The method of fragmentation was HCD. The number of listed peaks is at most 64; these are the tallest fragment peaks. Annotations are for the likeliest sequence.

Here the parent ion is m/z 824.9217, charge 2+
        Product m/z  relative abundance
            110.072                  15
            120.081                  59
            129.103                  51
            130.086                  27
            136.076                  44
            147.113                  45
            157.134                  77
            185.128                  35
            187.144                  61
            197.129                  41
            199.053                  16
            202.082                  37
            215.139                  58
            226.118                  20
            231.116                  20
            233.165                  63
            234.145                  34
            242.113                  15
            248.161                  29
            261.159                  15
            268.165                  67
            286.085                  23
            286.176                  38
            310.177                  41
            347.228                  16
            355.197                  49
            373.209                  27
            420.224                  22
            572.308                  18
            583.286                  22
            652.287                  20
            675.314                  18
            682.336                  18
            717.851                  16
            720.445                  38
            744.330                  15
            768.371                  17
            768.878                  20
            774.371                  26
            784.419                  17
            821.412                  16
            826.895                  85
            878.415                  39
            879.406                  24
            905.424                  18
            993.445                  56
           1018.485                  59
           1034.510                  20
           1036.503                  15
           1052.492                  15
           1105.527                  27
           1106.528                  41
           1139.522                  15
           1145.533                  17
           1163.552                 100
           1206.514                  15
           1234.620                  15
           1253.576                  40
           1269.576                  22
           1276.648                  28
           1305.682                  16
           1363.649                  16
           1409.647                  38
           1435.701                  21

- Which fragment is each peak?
  y1+ (147.113), y2+ (234.145), y3+ (420.224), y4+ (583.286), y7+ (878.415), y8+ (993.445), y9+ (1106.528), y10+ (1163.552), y12+ (1363.649), y12++ (682.336), y13++ (717.851), y14++ (768.371), b2+ (215.139), b3+ (286.176), b4+ (373.209), y1-H2O+ (129.103), y1-NH3+ (130.086), y10-H2O+ (1145.533), b2-H2O+ (197.129), b3-H2O+ (268.165), b4-H2O+ (355.197), a2+ (187.144), Imm-H (110.072), Imm-Y (136.076), y14++ 13C (768.878)

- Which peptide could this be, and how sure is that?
  #1 ITASLGIDGTHYWSK [99%]

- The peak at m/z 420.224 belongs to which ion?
  At m/z 420.224 the ion is y3+, which denotes the last 3 residues (WSK), charge 1+.

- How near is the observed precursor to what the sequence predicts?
  The m/z should be 824.9201 in theory, so the error is +1.9 ppm.